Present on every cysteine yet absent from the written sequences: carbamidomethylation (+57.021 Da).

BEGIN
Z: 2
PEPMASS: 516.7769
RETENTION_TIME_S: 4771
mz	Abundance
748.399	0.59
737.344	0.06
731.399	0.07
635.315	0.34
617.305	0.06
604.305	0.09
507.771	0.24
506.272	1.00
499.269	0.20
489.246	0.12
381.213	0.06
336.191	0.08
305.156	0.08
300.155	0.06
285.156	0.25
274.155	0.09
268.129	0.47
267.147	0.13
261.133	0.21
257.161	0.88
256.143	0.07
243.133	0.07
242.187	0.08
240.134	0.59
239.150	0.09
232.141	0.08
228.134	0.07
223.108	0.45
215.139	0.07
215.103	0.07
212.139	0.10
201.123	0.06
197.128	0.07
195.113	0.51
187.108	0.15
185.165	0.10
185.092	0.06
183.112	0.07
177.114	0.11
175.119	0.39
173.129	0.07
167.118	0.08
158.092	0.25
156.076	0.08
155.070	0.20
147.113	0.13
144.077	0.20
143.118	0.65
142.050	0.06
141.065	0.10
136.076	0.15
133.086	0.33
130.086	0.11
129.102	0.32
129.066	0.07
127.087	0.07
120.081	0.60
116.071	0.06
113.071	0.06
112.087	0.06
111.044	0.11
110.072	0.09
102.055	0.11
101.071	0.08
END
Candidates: unidentified
Measured neutral mass: 1031.539 Da

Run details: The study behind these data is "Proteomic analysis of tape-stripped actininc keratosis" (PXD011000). The sample material stems from Homo sapiens. Tape-stripped stratum corneum; RapiGest extraction with sonication and heating, TCEP reduction, iodoacetamide alkylation, trypsin digestion, Oasis HLB desalting; label-free LC-MS/MS on Q Exactive. Peptides were produced with trypsin as the protease. Tandem mass spectra were obtained on Q Exactive by means of HCD fragmentation.